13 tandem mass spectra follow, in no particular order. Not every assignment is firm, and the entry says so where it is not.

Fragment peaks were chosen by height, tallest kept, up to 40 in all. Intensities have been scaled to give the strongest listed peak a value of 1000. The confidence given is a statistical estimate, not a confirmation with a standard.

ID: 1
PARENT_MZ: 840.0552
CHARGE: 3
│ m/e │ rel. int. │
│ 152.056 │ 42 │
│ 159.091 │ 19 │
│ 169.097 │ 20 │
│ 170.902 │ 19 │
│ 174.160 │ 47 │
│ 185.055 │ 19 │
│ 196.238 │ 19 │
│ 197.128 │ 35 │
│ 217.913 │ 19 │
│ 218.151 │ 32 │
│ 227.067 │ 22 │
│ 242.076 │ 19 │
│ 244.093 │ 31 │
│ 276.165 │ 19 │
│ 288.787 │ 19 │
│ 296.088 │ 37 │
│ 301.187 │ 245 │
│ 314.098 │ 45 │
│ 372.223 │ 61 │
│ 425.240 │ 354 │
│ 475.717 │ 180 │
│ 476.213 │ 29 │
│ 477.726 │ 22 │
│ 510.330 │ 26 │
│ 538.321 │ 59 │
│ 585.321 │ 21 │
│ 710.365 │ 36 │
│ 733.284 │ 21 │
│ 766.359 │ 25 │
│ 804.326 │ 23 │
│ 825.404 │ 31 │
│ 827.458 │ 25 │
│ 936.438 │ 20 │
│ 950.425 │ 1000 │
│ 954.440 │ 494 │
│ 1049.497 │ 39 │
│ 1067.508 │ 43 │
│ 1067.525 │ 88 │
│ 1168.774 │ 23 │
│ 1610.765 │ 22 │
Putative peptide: (+26)-LGLDIGDDEIEDSAVPSSC(cam)TAEAK [about even, 40%]; something else [about even, 60%]
Peak identities:
b2: 197.13
y2: 218.15
b4: 425.24
y9^2: 475.72
a5: 510.33
b5: 538.32
b7: 710.37
b8: 825.40
b9-H2O: 936.44
y9: 950.43
b9: 954.44
y10: 1049.50
b10: 1067.53

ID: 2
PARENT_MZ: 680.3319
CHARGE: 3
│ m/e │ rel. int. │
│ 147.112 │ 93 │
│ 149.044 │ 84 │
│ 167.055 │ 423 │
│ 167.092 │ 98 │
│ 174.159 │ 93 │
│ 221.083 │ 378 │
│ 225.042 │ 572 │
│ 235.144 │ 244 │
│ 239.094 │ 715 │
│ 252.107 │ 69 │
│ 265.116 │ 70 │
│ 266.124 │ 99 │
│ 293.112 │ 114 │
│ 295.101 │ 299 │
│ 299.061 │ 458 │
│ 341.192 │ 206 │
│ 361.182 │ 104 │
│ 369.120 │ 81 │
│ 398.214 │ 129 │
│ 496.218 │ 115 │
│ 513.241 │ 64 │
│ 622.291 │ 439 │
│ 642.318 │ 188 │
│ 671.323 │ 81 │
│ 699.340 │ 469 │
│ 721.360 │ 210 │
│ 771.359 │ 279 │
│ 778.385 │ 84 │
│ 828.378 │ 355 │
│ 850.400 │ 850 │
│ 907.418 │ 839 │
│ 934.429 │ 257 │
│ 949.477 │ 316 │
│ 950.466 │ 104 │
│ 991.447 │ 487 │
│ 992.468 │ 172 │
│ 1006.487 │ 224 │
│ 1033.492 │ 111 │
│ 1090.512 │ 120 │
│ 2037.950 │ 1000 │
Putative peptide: HQINEVEVVYESVDGH(cam)K [more likely than not, 75%]; something else [less likely, 25%]
Peak identities:
y1: 147.11
b2: 266.12
y2: 341.19
b6^2: 361.18
y3: 398.21
y4: 513.24
b5: 622.29
y6: 699.34
b6: 721.36
y7: 828.38
b7: 850.40
b8: 949.48
y8: 991.45
y9: 1090.51

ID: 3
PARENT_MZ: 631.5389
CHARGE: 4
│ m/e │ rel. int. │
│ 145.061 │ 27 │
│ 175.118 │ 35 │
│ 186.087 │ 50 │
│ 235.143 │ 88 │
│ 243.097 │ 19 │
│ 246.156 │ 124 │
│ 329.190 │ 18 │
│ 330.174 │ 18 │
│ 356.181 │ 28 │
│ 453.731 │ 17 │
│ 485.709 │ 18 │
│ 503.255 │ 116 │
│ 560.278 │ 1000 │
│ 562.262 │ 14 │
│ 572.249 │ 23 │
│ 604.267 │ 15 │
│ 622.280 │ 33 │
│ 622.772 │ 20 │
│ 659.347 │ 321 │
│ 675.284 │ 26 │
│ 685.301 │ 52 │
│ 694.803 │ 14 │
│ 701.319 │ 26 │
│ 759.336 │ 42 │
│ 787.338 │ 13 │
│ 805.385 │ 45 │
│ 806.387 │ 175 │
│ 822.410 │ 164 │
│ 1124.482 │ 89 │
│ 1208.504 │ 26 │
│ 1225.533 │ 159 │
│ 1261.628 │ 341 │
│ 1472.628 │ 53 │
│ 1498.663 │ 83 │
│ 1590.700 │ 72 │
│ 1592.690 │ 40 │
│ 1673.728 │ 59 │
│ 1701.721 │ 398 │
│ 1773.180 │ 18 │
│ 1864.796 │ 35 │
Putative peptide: LFNC(cam)LHDC(cam)KTNNSEEVSSPNR as its M+2 isotope [about even, 60%]; something else [about even, 40%]
Peak identities:
y1: 175.12
y6^2: 330.17
y5: 560.28
y6: 659.35
b12^2: 759.34

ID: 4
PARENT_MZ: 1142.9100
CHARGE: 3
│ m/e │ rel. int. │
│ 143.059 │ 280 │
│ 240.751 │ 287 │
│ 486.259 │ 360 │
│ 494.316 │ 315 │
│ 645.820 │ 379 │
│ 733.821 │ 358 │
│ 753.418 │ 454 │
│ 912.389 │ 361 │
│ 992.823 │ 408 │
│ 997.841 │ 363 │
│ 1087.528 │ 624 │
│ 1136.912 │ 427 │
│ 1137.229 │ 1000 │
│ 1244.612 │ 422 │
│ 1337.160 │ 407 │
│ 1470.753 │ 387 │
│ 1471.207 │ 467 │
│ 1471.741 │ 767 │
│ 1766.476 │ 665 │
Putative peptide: KLDEPAVWEALGETALLQGNHQIVEMSYQR as its M+1 isotope [about even, 60%]; something else [about even, 40%]
Peak identities:
b4: 486.26
y10^2: 645.82
b7: 753.42
y19^2: 1087.53
parent-NH3^3: 1136.91
y23^2: 1337.16
y26^2: 1470.75
b27-H2O^2: 1471.74

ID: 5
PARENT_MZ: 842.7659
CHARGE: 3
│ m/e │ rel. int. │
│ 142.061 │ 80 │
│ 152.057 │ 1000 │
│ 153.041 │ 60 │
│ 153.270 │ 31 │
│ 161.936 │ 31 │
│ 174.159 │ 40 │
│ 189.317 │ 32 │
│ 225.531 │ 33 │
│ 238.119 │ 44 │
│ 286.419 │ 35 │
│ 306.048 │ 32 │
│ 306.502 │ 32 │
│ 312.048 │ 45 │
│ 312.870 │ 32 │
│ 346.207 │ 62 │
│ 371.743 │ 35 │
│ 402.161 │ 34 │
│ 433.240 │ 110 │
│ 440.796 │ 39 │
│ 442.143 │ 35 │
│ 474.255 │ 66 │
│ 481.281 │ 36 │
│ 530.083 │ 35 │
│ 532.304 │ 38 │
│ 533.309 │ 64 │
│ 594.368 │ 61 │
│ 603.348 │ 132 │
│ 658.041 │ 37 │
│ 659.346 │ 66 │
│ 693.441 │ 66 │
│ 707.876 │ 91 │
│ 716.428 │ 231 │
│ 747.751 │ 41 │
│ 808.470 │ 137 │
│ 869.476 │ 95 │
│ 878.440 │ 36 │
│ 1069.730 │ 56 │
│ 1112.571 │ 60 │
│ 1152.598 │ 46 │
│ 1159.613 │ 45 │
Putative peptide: PNRLIVDQSEQDDNSVIAVSQAK [highly likely, 90%]
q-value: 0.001
Order not shown by the fragments: P1-L4, Q8-E10, Q11-V16, Q21-K23
Peak identities:
y3: 346.21
y4: 433.24
b4: 481.28
y5: 532.30
b5: 594.37
y6: 603.35
b6: 693.44
y7: 716.43
b7: 808.47
b10: 1152.60

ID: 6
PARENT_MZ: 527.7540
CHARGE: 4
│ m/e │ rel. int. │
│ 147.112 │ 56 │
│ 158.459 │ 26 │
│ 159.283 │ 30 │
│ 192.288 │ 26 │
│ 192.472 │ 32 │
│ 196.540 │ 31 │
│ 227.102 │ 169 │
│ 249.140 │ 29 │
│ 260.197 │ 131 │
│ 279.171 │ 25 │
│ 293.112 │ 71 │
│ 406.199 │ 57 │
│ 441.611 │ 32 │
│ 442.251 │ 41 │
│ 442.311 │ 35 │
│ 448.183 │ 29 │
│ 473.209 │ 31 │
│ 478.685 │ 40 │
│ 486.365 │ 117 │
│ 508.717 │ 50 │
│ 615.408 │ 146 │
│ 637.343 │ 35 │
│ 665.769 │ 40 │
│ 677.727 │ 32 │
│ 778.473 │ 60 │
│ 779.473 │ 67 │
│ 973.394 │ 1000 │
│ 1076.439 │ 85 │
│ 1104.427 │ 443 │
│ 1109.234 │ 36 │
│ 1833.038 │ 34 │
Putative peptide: NMDRHFN(deam)GMPEYELLIK [more likely than not, 65%]; N(deam)MDRHFNGMPEYELLIK [less likely, 25%]
Peak identities for the leading candidate:
y1: 147.11
internal-PE: 227.10
y2: 260.20
internal-EY: 293.11
internal-YEL: 406.20
b8-NH3^2: 478.69
y4: 486.37
y5: 615.41
b11^2: 665.77
y6: 778.47
b8: 973.39
a9: 1076.44
b9: 1104.43

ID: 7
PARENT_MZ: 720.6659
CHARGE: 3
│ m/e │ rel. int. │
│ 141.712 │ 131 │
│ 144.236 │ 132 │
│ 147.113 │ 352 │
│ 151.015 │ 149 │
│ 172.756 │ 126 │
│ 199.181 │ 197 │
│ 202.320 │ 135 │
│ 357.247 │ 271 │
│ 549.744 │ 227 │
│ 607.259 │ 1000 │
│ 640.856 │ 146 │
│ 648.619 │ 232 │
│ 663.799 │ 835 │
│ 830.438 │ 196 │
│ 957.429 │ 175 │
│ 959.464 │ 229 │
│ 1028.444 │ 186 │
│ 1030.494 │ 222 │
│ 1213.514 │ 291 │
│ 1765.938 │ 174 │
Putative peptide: VVHM(ox)ETDEATAEEETNPIK as its M+1 isotope [highly likely, 90%]
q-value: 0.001
Order not shown by the fragments: V1-A9, E13-N16, P17-I18
Peak identities:
y1: 147.11
y3: 357.25
y7: 830.44
y8: 959.46
b9: 1028.44
y9: 1030.49

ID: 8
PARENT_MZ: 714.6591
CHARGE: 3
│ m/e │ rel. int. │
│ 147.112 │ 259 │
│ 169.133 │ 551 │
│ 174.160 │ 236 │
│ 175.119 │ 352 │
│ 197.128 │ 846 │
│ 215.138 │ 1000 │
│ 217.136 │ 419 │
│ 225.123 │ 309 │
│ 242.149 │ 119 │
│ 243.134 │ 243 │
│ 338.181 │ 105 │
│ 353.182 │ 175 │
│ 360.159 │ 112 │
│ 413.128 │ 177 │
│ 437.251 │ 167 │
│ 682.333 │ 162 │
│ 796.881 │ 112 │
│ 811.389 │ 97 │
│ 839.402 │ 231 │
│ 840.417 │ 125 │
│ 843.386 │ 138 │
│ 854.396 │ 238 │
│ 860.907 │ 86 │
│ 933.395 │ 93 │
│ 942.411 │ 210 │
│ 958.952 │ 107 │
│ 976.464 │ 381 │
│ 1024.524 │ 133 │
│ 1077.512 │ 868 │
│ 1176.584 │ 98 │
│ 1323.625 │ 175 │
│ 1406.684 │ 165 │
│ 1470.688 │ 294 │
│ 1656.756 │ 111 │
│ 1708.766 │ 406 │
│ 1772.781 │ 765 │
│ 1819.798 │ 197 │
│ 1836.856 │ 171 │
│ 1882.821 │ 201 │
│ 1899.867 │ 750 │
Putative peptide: ELQN(deam)GEFM(ox)VTHC(cam)EIVYR [highly likely, 90%]
Order not shown by the fragments: E1-L2, Q3-N4, G5-E6, C12-I14
Peak identities:
y1: 175.12
a2: 215.14
b2-H2O: 225.12
internal-LQ: 242.15
b2: 243.13
y2: 338.18
b3-H2O: 353.18
y3: 437.25
y6: 839.40
y7: 976.46
y8: 1077.51
y9: 1176.58
y10: 1323.63
y11-CH4SO: 1406.68
y11: 1470.69
y13: 1656.76
y15-NH3: 1882.82
y15: 1899.87

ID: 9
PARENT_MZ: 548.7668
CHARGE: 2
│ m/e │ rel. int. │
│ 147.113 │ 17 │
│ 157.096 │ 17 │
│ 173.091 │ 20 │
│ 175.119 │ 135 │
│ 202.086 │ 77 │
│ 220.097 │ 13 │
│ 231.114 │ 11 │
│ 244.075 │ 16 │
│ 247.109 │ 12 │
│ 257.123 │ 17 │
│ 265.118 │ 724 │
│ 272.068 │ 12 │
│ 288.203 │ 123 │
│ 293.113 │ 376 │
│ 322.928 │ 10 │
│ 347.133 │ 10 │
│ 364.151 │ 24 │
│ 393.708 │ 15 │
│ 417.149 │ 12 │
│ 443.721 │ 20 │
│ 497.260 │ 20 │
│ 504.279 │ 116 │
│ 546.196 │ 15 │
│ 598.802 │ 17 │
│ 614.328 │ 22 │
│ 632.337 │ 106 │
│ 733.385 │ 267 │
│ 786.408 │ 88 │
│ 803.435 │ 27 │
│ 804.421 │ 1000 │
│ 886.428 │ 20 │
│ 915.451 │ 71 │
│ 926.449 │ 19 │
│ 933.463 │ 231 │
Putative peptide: YEATQSQ(deam)IR [highly likely, 95%]
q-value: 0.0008
Order not shown by the fragments: S6-Q7
Peak identities:
internal-AT: 173.09
y1: 175.12
a2: 265.12
y2: 288.20
b2: 293.11
b3: 364.15
y7-H2O^2: 393.71
y4: 504.28
y5-H2O: 614.33
y5: 632.34
y6: 733.39
y7-H2O: 786.41
y7: 804.42
y8-H2O: 915.45
y8: 933.46

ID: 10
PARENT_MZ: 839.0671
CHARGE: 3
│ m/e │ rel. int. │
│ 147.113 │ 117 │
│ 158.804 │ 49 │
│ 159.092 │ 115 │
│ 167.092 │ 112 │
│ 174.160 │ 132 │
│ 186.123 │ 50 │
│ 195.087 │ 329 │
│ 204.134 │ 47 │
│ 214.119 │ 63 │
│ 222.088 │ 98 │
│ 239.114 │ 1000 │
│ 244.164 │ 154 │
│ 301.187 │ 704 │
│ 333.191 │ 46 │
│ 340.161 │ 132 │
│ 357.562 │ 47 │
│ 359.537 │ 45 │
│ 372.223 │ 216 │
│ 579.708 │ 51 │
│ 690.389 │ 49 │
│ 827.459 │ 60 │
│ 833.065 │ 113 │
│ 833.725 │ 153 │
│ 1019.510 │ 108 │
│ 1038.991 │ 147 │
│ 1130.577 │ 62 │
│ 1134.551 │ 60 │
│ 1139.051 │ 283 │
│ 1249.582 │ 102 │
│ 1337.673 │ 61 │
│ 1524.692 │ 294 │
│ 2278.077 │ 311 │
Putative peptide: THTVTSGVAHGAFDN(deam)DVDALMSLR [highly likely, 90%]
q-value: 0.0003
Order not shown by the fragments: T1-H2, T5-H10, G11-F13, D16-D18, A19-R24
Peak identities:
internal-HG-CO: 167.09
internal-HG: 195.09
b2: 239.11
b3: 340.16
y6: 690.39
parent-H2O^3: 833.07
y9: 1019.51
y20^2: 1038.99
y10: 1134.55
y22^2: 1139.05
y11: 1249.58
y14: 1524.69

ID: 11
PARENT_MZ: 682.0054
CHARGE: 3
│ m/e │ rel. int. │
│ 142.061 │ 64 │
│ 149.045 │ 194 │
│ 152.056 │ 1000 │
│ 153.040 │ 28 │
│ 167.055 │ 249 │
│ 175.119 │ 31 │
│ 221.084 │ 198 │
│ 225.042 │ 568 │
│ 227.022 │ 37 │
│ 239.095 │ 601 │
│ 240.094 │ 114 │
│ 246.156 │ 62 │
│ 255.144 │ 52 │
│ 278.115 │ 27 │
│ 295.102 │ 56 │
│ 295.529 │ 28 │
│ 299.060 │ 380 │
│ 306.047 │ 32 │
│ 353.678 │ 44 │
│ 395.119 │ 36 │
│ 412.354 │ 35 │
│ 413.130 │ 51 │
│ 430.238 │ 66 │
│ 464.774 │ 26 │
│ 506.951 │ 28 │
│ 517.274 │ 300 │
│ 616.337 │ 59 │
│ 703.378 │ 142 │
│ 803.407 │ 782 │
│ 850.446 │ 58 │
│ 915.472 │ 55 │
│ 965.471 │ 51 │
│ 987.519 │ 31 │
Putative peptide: KLQNM(ox)GINYDFSVSGTPR as its M+1 isotope [highly likely, 90%]
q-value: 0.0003
Order not shown by the fragments: K1-N8, G15-P17
Peak identities:
y1: 175.12
y2-NH3: 255.14
y4: 430.24
y5: 517.27
y6: 616.34
y7: 703.38
y8: 850.45
b8: 915.47
y9: 965.47

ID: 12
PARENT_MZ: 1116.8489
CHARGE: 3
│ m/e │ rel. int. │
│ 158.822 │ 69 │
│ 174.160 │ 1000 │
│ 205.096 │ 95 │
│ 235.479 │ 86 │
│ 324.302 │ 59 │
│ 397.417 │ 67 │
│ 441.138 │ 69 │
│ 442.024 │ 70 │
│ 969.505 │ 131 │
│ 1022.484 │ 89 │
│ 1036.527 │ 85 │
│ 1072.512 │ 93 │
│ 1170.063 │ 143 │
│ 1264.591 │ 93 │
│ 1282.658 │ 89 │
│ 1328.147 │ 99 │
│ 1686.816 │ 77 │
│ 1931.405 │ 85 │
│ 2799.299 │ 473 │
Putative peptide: FGSEQGSGASTPVSIQSDNDTPTDFFSGLRDK as its M+1 isotope [about even, 60%]; something else [about even, 40%]
Peak identities:
b2: 205.10
y8: 969.51
y21^2: 1170.06
y11: 1282.66
y25^2: 1328.15
y27: 2799.30

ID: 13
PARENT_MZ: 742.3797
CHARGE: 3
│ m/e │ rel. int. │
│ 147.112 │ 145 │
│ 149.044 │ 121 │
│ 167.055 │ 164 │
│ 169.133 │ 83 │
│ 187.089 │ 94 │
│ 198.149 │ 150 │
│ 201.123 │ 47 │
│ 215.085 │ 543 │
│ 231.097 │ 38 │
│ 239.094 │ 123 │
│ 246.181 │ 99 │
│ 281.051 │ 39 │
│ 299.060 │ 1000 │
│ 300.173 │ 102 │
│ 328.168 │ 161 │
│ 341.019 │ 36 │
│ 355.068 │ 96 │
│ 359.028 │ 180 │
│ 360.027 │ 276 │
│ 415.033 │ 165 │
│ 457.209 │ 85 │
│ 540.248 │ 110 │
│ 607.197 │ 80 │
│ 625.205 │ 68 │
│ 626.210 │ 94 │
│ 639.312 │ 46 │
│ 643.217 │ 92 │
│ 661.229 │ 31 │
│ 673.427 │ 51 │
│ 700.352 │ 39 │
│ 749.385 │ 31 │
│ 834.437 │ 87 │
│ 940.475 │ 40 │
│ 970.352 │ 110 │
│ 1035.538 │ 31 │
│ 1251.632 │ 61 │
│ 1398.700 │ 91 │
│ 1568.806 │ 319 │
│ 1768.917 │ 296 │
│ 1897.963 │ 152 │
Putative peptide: (+26)-MGIETVAVFSDADRNSLFVK [highly likely, 85%]; something else [less likely, 15%]
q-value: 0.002
Order not shown by the fragments: M1-G2, S10-F18
Peak identities:
y1: 147.11
a2: 187.09
internal-TV: 201.12
b2: 215.09
internal-ET: 231.10
y2: 246.18
a3: 300.17
b3: 328.17
b4: 457.21
b5-H2O: 540.25
b6-H2O: 639.31
y13^2: 749.39
y15^2: 834.44
y17-H2O^2: 940.48
y11: 1251.63
y12: 1398.70
y14: 1568.81
y16: 1768.92
y17: 1897.96

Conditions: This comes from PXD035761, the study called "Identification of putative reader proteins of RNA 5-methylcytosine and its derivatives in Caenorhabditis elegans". The specimen is from Caenorhabditis elegans. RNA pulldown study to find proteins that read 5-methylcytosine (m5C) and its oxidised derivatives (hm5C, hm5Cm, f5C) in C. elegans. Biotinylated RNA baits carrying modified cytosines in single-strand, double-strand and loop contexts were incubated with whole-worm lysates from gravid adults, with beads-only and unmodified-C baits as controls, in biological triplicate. The protein sample was treated with trypsin for digestion. Instrument = Q Exactive. Note that fragments of known charge are reported as if singly charged.